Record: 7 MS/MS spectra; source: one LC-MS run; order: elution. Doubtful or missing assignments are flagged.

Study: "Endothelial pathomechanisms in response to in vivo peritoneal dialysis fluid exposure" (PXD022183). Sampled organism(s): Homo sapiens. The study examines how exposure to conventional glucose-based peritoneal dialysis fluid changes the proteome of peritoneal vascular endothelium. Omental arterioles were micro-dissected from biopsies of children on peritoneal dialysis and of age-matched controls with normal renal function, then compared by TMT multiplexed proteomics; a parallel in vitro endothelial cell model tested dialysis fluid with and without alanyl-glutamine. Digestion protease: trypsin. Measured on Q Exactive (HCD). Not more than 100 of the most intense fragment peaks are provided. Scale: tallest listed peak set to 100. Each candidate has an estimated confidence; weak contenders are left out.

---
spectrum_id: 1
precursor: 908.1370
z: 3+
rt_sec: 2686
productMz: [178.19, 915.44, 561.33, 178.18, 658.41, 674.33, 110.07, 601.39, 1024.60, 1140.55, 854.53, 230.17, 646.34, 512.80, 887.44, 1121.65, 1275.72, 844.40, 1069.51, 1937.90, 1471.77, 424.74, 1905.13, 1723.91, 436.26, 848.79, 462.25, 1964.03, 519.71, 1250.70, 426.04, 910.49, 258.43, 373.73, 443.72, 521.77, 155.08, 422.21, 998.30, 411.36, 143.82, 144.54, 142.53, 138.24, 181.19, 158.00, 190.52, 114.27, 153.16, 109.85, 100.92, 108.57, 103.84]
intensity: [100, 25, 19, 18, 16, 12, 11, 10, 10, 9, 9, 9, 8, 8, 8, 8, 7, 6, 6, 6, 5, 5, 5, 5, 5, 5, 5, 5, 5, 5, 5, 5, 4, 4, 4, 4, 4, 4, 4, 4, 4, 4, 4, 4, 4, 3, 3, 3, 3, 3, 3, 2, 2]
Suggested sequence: (tmt)-GENGSP(ox)GAPGAP(ox)GHPGPP(ox)GPVGPAGK(tmt), 35%
Measured neutral mass: 2721.389 Da
Ion assignments: imm(H) (110.07); tag ion (230.17); internal-PGPP(ox)G (422.21); y9++ (512.80); y10++ (561.33); y4 (601.39); a5 (646.34); y5 (658.41); b5 (674.33); b7 (844.40); y7 (854.53); a8 (887.44); b8 (915.44); y9 (1024.60); b10 (1069.51); y10 (1121.65); b11 (1140.55); y12 (1275.72)

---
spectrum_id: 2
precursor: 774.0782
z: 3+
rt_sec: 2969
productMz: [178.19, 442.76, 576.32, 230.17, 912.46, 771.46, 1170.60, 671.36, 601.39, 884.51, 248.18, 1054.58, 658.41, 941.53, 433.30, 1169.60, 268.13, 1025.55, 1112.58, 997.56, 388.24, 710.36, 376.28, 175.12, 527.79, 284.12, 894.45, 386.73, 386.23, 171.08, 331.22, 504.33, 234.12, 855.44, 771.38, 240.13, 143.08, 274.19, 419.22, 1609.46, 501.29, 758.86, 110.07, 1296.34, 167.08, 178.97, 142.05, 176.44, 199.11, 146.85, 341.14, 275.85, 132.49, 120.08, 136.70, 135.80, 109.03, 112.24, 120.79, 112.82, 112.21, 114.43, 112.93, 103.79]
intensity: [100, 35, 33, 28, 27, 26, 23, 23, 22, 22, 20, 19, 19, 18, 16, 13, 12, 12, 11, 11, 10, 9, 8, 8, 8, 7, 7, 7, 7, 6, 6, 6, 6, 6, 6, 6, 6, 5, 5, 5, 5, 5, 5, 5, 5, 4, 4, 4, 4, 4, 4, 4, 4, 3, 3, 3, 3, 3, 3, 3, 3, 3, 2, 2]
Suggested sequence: (tmt)-TGP(ox)P(ox)GPSGISGPP(ox)GP(ox)P(ox)GPAGK(tmt), 75%
Measured neutral mass: 2319.213 Da
Ion assignments: internal-GP(ox)-CO (143.08); internal-GP(ox) (171.08); tag ion (230.17); internal-P(ox)GP (268.13); internal-GP(ox)P(ox) (284.12); b1 (331.22); internal-GP(ox)P(ox)G (341.14); y1 (376.28); y6++ (386.23); b2 (388.24); y2 (433.30); y7++ (442.76); b3 (501.29); y3 (504.33); y9++ (527.79); y10++ (576.32); y4 (601.39); y5 (658.41); b5 (671.36); y6 (771.46); b7 (855.44); y7 (884.51); b8-H2O (894.45); b8 (912.46); y8 (941.53); a9 (997.56); b9 (1025.55); y9 (1054.58); b10 (1112.58); b11 (1169.60)

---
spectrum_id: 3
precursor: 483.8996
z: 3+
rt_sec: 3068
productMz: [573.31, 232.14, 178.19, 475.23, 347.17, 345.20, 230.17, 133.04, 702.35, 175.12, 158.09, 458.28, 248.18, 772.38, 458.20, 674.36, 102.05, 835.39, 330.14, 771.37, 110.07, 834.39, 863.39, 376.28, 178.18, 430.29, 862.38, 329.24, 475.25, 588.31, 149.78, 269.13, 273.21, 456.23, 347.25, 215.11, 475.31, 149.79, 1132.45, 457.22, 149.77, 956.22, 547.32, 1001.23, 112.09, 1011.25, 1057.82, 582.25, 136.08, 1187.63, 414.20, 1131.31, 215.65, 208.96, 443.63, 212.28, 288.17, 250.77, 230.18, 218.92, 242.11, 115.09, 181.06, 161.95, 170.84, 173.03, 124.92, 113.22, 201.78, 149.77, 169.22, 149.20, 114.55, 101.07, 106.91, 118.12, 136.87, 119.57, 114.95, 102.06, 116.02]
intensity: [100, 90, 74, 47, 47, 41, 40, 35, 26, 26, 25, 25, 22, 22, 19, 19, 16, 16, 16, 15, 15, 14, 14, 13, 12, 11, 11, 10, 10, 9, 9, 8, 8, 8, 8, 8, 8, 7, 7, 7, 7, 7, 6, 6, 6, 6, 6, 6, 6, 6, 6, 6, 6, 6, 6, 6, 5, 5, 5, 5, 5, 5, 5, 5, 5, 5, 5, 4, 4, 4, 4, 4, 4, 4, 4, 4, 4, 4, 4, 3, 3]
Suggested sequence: (tmt)-DIDEC(cam)LQN(deam)GR, 99%
Precursor mass error: +0.1 ppm
Matched intensity: 58%
Bonds covered: 9 of 9
From protein: Fibrillin-1 (FBN1, P35555)
Measured neutral mass: 1448.677 Da
Ion assignments: imm(Q) (101.07); imm(E) (102.05); imm(R-NH3) (112.09); imm(C(cam)) (133.04); y1-NH3 (158.09); y1 (175.12); y2-NH3 (215.11); tag ion (230.17); y2 (232.14); y3-NH3 (330.14); b1 (345.20); y3 (347.17); internal-LQN(deam)G (414.20); a2 (430.29); y4-H2O (457.22); y4-NH3 (458.20); b2 (458.28); y4 (475.23); b3 (573.31); y5 (588.31); a4 (674.36); b4 (702.35); a5 (834.39); b5 (862.38)

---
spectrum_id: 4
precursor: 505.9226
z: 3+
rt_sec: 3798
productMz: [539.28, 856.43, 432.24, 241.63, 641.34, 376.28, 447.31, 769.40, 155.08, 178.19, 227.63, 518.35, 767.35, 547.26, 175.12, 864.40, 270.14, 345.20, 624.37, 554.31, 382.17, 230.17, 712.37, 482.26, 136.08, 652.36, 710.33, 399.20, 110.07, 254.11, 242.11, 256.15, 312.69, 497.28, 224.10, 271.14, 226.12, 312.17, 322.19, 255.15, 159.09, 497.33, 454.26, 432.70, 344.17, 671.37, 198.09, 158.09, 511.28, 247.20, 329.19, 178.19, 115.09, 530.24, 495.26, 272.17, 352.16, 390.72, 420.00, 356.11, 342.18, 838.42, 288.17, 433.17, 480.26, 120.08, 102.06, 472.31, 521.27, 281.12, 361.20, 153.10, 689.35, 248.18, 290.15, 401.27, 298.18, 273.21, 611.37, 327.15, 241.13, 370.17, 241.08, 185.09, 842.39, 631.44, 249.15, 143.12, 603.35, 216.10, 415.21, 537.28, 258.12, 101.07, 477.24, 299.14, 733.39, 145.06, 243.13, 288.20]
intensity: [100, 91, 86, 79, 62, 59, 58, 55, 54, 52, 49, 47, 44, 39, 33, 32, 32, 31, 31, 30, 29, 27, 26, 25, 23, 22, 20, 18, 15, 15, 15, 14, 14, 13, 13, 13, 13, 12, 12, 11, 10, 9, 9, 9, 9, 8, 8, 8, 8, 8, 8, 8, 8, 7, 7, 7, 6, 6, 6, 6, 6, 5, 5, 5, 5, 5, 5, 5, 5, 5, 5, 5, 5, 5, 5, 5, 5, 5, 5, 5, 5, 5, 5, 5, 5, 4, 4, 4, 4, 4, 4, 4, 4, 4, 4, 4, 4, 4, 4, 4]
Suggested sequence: (tmt)-DHGLPGYN(deam)AWR, 99%
Precursor mass error: -0.6 ppm
Matched intensity: 41%
Bonds covered: 10 of 10
Measured neutral mass: 1514.746 Da
Ion assignments: imm(H) (110.07); imm(Y) (136.08); y1-NH3 (158.09); imm(W) (159.09); y1 (175.12); tag ion (230.17); b2++ (241.63); b3++ (270.14); y2-NH3 (344.17); b1 (345.20); y2 (361.20); y3-NH3 (415.21); y3 (432.24); y7++ (432.70); internal-PGYN(deam) (433.17); a2 (454.26); b2 (482.26); a3 (511.28); b3-H2O (521.27); y4-NH3 (530.24); b3 (539.28); y4 (547.26); a4 (624.37); b4 (652.36); y5 (710.33); y6 (767.35); y7 (864.40)

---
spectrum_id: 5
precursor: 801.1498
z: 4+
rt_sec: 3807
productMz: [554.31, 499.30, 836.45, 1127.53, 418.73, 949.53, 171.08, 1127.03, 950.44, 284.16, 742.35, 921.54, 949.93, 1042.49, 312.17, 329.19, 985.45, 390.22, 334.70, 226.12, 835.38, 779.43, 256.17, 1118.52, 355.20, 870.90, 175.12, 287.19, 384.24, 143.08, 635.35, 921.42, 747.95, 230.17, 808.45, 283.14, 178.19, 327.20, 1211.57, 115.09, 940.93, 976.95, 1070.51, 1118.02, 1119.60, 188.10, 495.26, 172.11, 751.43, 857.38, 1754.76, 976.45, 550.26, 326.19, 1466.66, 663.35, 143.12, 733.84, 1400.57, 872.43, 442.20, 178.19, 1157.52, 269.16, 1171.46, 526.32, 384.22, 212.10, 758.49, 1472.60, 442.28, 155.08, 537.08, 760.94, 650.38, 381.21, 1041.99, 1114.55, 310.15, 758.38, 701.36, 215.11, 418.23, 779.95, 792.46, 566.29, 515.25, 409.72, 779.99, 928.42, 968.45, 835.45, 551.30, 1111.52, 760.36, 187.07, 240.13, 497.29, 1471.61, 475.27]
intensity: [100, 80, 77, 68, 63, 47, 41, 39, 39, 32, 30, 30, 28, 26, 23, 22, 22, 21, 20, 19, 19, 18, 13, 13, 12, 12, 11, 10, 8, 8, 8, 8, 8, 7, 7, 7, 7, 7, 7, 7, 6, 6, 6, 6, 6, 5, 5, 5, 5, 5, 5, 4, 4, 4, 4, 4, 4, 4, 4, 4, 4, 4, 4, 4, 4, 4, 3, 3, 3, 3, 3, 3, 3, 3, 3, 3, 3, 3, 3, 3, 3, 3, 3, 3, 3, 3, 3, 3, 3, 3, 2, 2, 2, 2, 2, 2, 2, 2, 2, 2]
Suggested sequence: (tmt)-GPP(ox)GPQGLP(ox)GLAGTAGEP(ox)GRDGNP(ox)GSDGLPGR, 75%
Measured neutral mass: 3200.570 Da
Ion assignments: internal-P(ox)G-CO (143.08); internal-GP (155.08); internal-P(ox)G (171.08); y1 (175.12); internal-GE (187.07); y2-NH3 (215.11); internal-PQ (226.12); tag ion (230.17); internal-GPQ (283.14); internal-GLP(ox) (284.16); b1 (287.19); y3-NH3 (312.17); y3 (329.19); internal-P(ox)GLA (355.20); b2 (384.24); internal-P(ox)GRD (442.20); y4 (442.28); b3 (497.29); y5 (499.30); a4 (526.32); internal-PP(ox)GPQG (550.26); b4 (554.31); internal-P(ox)GPQGL (566.29); y7 (701.36); y15-NH3++ (733.84); y15++ (742.35); a6 (751.43); y8 (758.38); b6 (779.43); a7 (808.45); y17++ (835.38); b7 (836.45); y18++ (870.90); y19++ (921.42); a8 (921.54); y20-H2O++ (940.93); b8 (949.53); y20++ (949.93); y20++ M+1 (950.44); y10-NH3 (968.45); y21-H2O++ (976.45); y21-NH3++ (976.95); y22++ (1041.99); y11 (1042.49); y23++ (1070.51); y24-H2O++ (1118.02); y24-NH3++ (1118.52); b10 (1119.60); y24++ (1127.03); y24++ M+1 (1127.53); y12 (1157.52); y15-NH3 (1466.66)

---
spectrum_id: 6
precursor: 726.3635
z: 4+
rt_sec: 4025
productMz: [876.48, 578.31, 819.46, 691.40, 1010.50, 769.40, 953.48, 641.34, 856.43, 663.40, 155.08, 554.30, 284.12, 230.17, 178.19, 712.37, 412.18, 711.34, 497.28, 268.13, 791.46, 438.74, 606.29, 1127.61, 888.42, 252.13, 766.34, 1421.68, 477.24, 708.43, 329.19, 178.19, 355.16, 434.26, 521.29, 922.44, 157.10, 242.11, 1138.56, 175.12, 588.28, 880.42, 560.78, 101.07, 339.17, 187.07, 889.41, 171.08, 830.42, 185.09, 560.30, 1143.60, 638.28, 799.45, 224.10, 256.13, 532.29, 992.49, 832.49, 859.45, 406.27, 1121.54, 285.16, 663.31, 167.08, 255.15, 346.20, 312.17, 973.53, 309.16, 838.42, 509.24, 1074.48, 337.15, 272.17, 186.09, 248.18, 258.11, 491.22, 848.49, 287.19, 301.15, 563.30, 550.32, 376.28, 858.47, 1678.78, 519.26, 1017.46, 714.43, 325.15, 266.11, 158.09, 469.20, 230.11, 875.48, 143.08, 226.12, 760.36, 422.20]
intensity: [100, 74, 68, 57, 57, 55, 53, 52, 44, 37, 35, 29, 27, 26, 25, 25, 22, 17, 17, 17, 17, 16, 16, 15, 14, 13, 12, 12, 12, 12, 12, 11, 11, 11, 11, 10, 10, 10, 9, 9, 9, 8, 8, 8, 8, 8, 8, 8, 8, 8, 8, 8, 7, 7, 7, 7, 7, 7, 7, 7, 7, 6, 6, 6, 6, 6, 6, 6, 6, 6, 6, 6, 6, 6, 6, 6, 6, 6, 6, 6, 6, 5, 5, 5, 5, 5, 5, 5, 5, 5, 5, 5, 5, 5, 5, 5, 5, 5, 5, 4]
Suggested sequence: (tmt)-GFSGLQGPPGPP(ox)GSPGEQGPSGASGPAGPR, 65%
Measured neutral mass: 2901.425 Da
Ion assignments: imm(Q) (101.07); internal-P(ox)G-CO (143.08); internal-GP (155.08); internal-SP-CO (157.10); y1-NH3 (158.09); internal-SP-H2O (167.08); internal-P(ox)G (171.08); y1 (175.12); internal-SP (185.09); internal-QG (186.09); internal-GE (187.07); internal-GSP-H2O (224.10); internal-GPA (226.12); internal-EQ-CO (230.11); tag ion (230.17); internal-GSP (242.11); internal-GPP (252.13); y2-NH3 (255.15); internal-EQ (258.11); internal-PGE-H2O (266.11); internal-GPP(ox) (268.13); y2 (272.17); internal-PGE (284.12); b1 (287.19); internal-GPPG (309.16); y3-NH3 (312.17); internal-GPP(ox)G (325.15); y3 (329.19); internal-PP(ox)GS (355.16); a2 (406.27); internal-PGEQ (412.18); internal-PGPP(ox)G (422.20); b2 (434.26); internal-PGEQG (469.20); y11++ (477.24); y5 (497.28); internal-PGPP(ox)GS (509.24); internal-PPGPP(ox)G (519.26); b3 (521.29); a4 (550.32); y6 (554.30); b4-H2O (560.30); y13-H2O++ (560.78); b4 (578.31); y7 (641.34); a5 (663.40); b5 (691.40); y16++ (711.34); y8 (712.37); y9 (769.40); a6 (791.46); b6 (819.46); y10-H2O (838.42); a7 (848.49); y10 (856.43); b7-H2O (858.47); b7-NH3 (859.45); b7 (876.48); y20++ (888.42); y11 (953.48); b8 (973.53); y12-H2O (992.49); y12 (1010.50); y13-NH3 (1121.54); b10 (1127.61); y13 (1138.56); y16 (1421.68); y19 (1678.78)

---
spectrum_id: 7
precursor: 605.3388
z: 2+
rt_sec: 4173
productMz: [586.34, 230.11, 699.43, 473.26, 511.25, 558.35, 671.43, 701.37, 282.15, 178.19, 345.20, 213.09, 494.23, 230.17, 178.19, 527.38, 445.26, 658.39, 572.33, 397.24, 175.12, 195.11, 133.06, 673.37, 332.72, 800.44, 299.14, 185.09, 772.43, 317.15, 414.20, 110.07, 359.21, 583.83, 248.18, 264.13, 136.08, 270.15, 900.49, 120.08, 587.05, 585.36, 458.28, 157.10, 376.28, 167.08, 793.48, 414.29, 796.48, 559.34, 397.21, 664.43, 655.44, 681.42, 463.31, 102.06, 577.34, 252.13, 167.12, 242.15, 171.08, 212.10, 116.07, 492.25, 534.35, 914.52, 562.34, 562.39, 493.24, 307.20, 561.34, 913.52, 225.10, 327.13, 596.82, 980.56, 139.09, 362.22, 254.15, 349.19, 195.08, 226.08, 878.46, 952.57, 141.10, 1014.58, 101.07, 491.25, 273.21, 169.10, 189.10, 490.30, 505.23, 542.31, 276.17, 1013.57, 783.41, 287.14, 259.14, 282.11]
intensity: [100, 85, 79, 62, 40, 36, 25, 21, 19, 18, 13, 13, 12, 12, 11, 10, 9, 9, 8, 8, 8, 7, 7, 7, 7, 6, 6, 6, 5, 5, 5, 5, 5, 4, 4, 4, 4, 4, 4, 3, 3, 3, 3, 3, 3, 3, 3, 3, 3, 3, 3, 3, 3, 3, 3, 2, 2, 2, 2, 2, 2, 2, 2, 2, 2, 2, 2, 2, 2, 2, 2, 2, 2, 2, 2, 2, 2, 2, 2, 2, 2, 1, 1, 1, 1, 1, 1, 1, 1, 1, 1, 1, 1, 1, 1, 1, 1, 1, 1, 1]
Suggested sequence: (tmt)-DQLLPPSPN, 99%
Precursor mass error: +2.2 ppm
Matched intensity: 70%
Bonds covered: 8 of 8
From protein: Collagen alpha-1(VI) chain (COL6A1, P12109)
Measured neutral mass: 1208.663 Da
Peptide ends: one end was not made by the enzyme
Ion assignments: imm(Q) (101.07); y1 (133.06); internal-PS-CO (157.10); internal-PS-H2O (167.08); internal-PP-CO (167.12); internal-PS (185.09); internal-PP (195.11); y2-H2O (212.10); y2-NH3 (213.09); y2 (230.11); tag ion (230.17); internal-QL (242.15); internal-PPS-H2O (264.13); internal-PPS (282.15); y3-H2O (299.14); y3 (317.15); b1 (345.20); y4 (414.20); a2 (445.26); b2 (473.26); y5-H2O (493.24); y5-NH3 (494.23); y5 (511.25); a3 (558.35); b3 (586.34); precursor-NH3++ (596.82); a4 (671.43); b4-H2O (681.42); b4 (699.43); b5 (796.48); a7 (952.57); b7 (980.56)